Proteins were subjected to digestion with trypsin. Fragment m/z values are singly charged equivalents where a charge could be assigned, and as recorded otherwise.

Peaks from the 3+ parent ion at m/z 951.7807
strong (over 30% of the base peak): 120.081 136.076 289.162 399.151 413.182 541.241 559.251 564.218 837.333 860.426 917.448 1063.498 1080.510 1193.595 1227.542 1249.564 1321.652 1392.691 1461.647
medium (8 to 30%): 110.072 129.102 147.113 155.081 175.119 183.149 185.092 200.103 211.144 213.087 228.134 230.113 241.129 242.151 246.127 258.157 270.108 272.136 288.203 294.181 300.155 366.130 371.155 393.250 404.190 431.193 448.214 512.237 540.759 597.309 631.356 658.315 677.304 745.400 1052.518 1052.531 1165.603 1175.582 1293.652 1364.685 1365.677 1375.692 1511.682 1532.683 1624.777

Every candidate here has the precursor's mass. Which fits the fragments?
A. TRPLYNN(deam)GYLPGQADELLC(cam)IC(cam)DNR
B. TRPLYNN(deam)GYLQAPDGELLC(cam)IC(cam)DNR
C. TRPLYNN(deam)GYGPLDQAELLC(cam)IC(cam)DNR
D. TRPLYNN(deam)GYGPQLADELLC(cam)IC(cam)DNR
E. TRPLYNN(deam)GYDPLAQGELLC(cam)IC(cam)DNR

B = TRPLYNN(deam)GYLQAPDGELLC(cam)IC(cam)DNR.

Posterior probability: 0.98
Explained peaks:
1461.647,y12
136.076,immonium Y
289.162,y2
837.333,y6
1080.510,b9
1392.691,b12
860.426,b7
1063.498,y8
1249.564,y10
564.218,y4
399.151,internal-PDGE
917.448,b8
1321.652,b11
1193.595,b10
175.119,y1
677.304,y5
241.129,b2-NH3
1175.582,b10-H2O
213.087,internal-PD
258.157,b2
1052.518,a9
270.108,internal-PDG
1165.603,a10
745.400,b6
512.237,internal-PDGEL
242.151,internal-LQ
1532.683,y13
1293.652,a11
631.356,b5
200.103,internal-QA
272.136,y2-NH3
404.190,y3
211.144,internal-PL
300.155,internal-GEL
540.759,b9^2
183.149,internal-PL-CO
185.092,internal-PD-CO